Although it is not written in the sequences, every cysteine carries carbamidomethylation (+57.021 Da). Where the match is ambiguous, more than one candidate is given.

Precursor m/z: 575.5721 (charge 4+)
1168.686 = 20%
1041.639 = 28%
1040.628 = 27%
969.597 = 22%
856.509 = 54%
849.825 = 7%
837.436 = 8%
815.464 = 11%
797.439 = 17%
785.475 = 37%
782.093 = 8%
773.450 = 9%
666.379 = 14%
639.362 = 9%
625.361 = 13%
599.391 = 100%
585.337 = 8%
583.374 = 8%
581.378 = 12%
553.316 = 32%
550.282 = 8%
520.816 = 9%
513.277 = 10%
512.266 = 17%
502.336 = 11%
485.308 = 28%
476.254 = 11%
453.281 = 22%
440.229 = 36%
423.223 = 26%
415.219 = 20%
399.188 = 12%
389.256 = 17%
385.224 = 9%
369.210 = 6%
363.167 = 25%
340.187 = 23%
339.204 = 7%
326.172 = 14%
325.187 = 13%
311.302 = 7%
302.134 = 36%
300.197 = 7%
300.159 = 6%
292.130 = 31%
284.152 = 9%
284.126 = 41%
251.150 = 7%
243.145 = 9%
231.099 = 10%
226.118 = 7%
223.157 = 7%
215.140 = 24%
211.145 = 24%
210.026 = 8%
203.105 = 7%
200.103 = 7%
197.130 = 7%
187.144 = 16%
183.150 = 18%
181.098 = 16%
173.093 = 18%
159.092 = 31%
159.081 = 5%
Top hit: ATEIPLETLYQAIAWPLNKK
Assignment confidence: almost certain, 99%
Molecular formula: C108H171N25O30
Mass error: -1.3 ppm
Observed mass: 2298.259 Da
Stretches of unproven order: A1-T2, T8-L9, N18-K20
Labelled peaks: immonium W at 159.092, b2 at 173.093, IP-CO internal at 183.150, TL-CO internal at 187.144, TL-H2O internal at 197.130, QA internal at 200.103, TE-CO internal at 203.105, IP internal at 211.145, TL internal at 215.140, TE internal at 231.099, NK internal at 243.145, b3-H2O at 284.126, YQ internal at 292.130, y5++ at 300.197, b3 at 302.134, PLN internal at 325.187, EIP internal at 340.187, YQA internal at 363.167, y3 at 389.256, b4 at 415.219, PLNK internal at 453.281, LYQA internal at 476.254, y4-NH3 at 485.308, y4 at 502.336, b5 at 512.266, y9++ at 520.816, y5 at 599.391, b6 at 625.361, y11++ at 666.379, y13++ at 773.450, y6 at 785.475, b8-H2O at 837.436, y7 at 856.509, y8 at 969.597, y9 at 1040.628, y9 13C at 1041.639, y10 at 1168.686

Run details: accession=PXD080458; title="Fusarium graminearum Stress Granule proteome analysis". The biological material was derived from Fusarium graminearum. Recorded for this sample: extract: stress granule-enriched fraction. Enzyme used for proteolysis: trypsin. MS used: Q Exactive.